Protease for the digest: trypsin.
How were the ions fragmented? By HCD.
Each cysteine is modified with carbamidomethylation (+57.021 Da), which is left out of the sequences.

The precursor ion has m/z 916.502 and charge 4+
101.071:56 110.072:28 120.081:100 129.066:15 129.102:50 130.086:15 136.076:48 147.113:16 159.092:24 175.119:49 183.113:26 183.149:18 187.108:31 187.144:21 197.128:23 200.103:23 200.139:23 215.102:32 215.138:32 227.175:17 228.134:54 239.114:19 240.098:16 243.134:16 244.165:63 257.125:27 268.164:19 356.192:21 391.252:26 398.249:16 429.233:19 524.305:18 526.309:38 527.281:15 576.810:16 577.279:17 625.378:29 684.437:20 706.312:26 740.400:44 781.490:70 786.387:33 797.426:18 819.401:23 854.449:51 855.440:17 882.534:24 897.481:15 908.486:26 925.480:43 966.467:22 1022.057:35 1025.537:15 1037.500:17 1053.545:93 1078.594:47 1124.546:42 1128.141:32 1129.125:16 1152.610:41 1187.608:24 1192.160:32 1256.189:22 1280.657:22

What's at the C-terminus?
Arginine, written R.

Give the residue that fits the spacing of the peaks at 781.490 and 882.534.
The gap equals 101.044 and corresponds to threonine (T), which has a residue mass of 101.048.

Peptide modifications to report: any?
Negative.

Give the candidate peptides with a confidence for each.
RVAAQVDGGAQVQQVLNIECLRDFLTPPLLSVR
Posterior probability: 0.99
Close rivals: n/a

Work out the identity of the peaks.
  101.071 imm Q
  120.081 b2-NH3^2
  129.066 int. GA
  175.119 y1
  187.108 int. SV
  187.144 int. LT-CO
  197.128 int. LT-H2O
  200.103 int. AQ
  200.139 int. QV-CO
  215.102 int. VD
  215.138 int. LT
  227.175 int. LL
  228.134 int. QV
  243.134 int. IE
  257.125 int. QQ
  356.192 int. QVQ
  391.252 y7^2
  398.249 b4
  526.309 b5
  527.281 b11^2
  576.810 b12^2
  625.378 b6
  684.437 y6
  740.400 b7
  781.490 y7
  797.426 b8
  854.449 b9
  882.534 y8
  908.486 y15^2
  925.480 b10
  1022.057 y17^2
  1053.545 b11
  1078.594 y18^2
  1128.141 y19^2
  1152.610 b12
  1192.160 y20^2
  1256.189 y21^2
  1280.657 b13